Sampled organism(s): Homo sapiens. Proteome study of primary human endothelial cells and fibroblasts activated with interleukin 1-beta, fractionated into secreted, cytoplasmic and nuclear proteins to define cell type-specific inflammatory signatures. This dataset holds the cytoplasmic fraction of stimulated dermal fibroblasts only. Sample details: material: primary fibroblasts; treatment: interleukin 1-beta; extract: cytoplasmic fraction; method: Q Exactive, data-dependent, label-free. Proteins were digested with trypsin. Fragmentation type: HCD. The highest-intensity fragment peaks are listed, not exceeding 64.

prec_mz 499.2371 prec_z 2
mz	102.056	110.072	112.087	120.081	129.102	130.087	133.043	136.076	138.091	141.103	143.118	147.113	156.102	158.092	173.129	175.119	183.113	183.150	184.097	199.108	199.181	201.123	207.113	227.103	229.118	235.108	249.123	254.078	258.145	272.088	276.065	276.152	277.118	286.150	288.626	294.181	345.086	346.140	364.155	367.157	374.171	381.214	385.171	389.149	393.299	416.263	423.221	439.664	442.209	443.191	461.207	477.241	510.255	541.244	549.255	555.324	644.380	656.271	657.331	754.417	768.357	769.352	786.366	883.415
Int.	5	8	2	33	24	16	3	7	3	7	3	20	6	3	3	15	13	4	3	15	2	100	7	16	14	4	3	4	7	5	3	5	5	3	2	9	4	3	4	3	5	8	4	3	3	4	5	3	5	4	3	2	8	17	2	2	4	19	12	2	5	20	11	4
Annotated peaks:
* 147.11 = y1 +K
* 294.18 = y2 +F
* 381.21 = y3 +S
* 541.24 = y4 +C(cam)
* 656.27 = y5 +N(deam)
* 769.35 = y6 +L
* 229.12 = b2 +DL
* 129.10 = y1-H2O
* 130.09 = y1-NH3
* 201.12 = a2
* 207.11 = int. SF-CO
* 235.11 = int. SF
* 276.07 = int. N(deam)C(cam)
* 389.15 = int. LN(deam)C(cam)
* 120.08 = imm. F
* 133.04 = imm. C(cam)
Peptide matches:
* DLLN(deam)C(cam)SFK: 99%
Modified residues: deamidation on N4 and carbamidomethylation on C5; Molecular formula: C43H68N10O15S; Calculated monoisotopic mass: 996.4586 Da; Intensity explained: 55%; Residues whose order the peaks leave open: D1-L2